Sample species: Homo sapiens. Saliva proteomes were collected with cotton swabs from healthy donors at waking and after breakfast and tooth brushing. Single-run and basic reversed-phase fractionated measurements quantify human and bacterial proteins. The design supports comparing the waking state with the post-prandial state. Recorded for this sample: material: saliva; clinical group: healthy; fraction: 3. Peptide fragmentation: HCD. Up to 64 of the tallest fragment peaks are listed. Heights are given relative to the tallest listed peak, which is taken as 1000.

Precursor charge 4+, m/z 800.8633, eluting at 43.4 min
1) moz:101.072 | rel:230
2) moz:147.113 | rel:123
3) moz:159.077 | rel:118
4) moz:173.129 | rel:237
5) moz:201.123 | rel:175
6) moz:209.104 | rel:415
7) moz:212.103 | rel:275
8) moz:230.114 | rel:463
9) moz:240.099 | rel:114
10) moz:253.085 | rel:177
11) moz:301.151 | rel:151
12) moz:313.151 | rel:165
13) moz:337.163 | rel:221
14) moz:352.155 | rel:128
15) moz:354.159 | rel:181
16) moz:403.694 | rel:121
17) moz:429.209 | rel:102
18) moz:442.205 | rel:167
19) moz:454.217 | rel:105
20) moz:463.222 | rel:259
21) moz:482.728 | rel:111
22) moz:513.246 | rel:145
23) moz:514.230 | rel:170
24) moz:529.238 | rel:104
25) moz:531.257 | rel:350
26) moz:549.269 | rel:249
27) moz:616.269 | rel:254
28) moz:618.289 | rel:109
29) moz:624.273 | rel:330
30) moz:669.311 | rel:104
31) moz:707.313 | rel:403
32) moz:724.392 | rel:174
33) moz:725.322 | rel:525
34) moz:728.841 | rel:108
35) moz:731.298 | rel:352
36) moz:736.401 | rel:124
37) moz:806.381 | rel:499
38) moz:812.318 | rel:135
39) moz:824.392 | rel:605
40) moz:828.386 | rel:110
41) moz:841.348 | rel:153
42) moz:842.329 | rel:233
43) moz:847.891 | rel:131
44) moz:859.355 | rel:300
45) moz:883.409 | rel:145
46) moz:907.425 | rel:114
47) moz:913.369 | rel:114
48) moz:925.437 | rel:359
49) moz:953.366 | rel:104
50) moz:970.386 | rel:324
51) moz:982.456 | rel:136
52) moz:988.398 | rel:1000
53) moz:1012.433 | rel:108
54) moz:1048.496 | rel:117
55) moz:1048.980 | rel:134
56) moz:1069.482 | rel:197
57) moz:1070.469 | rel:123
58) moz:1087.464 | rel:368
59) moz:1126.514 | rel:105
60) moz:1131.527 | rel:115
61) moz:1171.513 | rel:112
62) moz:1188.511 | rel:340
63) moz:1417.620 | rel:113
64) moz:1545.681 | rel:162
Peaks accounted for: y4 (442.205), y5 +S (529.238), y6 +S (616.269), y7 +D (731.298), y8 +Q (859.355), y9 +E (988.398), y10 +V (1087.464), y11 +T (1188.511), y13 +TQ (1417.620), y15 +GA (1545.681), b2 +AH (209.104), b3 +Q (337.163), b6 +TGE (624.273), b7 +T (725.322), b8 +V (824.392), b9 +T (925.437), b9^2 (463.222), b10 +G (982.456), b12 +SG (1126.514), b15^2 +TQT (728.841), b17^2 +QA (828.386), y2-H2O (159.077), y8-H2O (841.348), y8-NH3 (842.329), y9-H2O (970.386), b7-H2O (707.313), b7-H2O^2 (354.159), b8-H2O (806.381), b8-H2O^2 (403.694), b9-H2O (907.425), b9-H2O^2 (454.217), b10-H2O^2 (482.728), b14-H2O^2 (669.311), b18-H2O^2 (847.891), b19-H2O^2 (883.409), b22-H2O^2 (1048.496), b22-NH3^2 (1048.980), internal-TV-CO (173.129), internal-TV (201.123), internal-QT-H2O (212.103), internal-QT (230.114), internal-TQA (301.151), internal-QTQA (429.209), imm Q (101.072)
ID: AHQTGETVTGSGTQTQAGATQTVEQDSSHQTG
Assignment confidence: 99%
Calculated monoisotopic mass: 3199.4250 Da
Bonds covered: 19 of 31
From protein: Cornulin (CRNN, Q9UBG3)
Location: 220-251
Precursor neutral mass: 3199.424 Da